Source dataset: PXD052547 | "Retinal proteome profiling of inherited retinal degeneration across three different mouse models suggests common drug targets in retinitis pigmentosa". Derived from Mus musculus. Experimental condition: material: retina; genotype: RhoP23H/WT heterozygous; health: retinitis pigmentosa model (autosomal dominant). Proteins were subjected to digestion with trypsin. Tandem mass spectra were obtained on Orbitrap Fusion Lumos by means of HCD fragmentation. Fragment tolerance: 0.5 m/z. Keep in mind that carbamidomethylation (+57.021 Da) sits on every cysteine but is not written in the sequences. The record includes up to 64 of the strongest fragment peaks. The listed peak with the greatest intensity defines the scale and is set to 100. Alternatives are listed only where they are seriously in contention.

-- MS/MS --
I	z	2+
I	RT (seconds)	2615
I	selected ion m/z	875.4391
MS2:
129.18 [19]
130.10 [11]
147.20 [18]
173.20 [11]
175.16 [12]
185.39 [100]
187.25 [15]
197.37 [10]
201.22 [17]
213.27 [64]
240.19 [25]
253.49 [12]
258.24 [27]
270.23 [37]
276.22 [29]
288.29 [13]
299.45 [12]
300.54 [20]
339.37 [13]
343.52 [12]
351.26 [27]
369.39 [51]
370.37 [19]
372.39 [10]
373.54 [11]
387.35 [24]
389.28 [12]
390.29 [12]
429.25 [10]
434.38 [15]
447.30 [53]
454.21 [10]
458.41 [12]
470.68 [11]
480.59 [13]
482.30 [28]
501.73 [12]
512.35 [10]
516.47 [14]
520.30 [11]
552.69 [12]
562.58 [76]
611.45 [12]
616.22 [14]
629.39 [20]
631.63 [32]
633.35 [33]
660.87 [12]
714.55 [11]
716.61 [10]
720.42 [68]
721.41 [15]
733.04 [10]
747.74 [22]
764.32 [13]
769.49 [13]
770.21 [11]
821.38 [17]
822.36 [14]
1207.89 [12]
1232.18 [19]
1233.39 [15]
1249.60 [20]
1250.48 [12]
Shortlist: {"VISSIEQKTMADGNEK": "99%"}
PTMs: none
Protein: 14-3-3 protein eta (Ywhah, P68510)
Position in protein: 62-77
Protein's organism: Mus musculus
Neutral mass: 1748.864 Da
Order not fixed by the main ion series: V1-I2, I5-E6, Q7-T9, A11-D12
Assigned peaks: 147.20 is y1, 276.22 is y2, 390.29 is y3, 447.30 is y4, 633.35 is y6, 764.32 is y7, 769.49 is y14++, 213.27 is b2, 387.35 is b4, 629.39 is b6, 129.18 is y1-H2O, 258.24 is y2-H2O, 429.25 is y4-H2O, 369.39 is b4-H2O, 482.30 is b5-H2O, 611.45 is b6-H2O, 185.39 is a2